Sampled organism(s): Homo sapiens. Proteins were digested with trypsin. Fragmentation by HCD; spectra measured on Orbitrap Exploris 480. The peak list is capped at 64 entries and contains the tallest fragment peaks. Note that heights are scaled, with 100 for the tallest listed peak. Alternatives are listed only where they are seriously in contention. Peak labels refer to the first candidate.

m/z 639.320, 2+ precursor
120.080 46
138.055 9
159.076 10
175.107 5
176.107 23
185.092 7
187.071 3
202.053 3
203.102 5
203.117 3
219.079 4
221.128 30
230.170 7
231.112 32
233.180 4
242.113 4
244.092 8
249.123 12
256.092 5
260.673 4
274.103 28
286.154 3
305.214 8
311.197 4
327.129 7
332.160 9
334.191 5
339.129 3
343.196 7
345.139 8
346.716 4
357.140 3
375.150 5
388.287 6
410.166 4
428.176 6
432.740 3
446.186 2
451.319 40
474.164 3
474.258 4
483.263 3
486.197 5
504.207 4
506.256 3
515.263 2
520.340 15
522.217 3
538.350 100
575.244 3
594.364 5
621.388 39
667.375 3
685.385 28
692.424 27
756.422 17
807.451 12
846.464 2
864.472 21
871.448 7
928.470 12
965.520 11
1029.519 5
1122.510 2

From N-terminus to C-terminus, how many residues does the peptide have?
It has 9 residues.

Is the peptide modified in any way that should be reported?
Yes, the peptide bears oxidation on M7 and a TMTpro tag on K9.

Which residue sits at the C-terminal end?
Lysine (K)

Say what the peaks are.
y2 at 538.35, imm. F at 120.08, y1 at 451.32, y3-CH4SO at 621.39, b2-H2O at 231.11, a2 at 221.13, int(TGD) at 274.10, y3 at 685.39, y4-CH4SO at 692.42, y6-CH4SO at 864.47, y4 at 756.42, y2-H2O at 520.34, y5-CH4SO at 807.45, b2 at 249.12, y6 at 928.47, y7-CH4SO at 965.52, int(TG) at 159.08, b3-H2O at 332.16, whole tag at 305.21, int(TGDA) at 345.14, int(GDA) at 244.09, y5 at 871.45, int(TT-H2O) at 185.09, int(TGD-H2O) at 256.09, y7 at 1029.52, int(TT) at 203.10, int(TT-CO) at 175.11, int(TTGD) at 375.15, int(AM[+15.9949]) at 219.08, b5-H2O at 504.21, b5 at 522.22, b6-H2O at 575.24, y7-CH4SO^2 at 483.26, int(DA) at 187.07, y7-H2O^2 at 506.26, y3-H2O at 667.38, y7^2 at 515.26

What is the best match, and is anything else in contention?
FTTGDAM[+15.9949]SK[+304.2071] (99%)

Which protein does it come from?
Coactosin-like protein (COTL1, Q14019), residues 64 to 72.

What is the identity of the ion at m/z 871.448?
mz=871.448; ion=y5; description=the last 5 residues (DAMSK), charge 1+

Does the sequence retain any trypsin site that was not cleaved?
None present.

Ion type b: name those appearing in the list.
b2 and b5.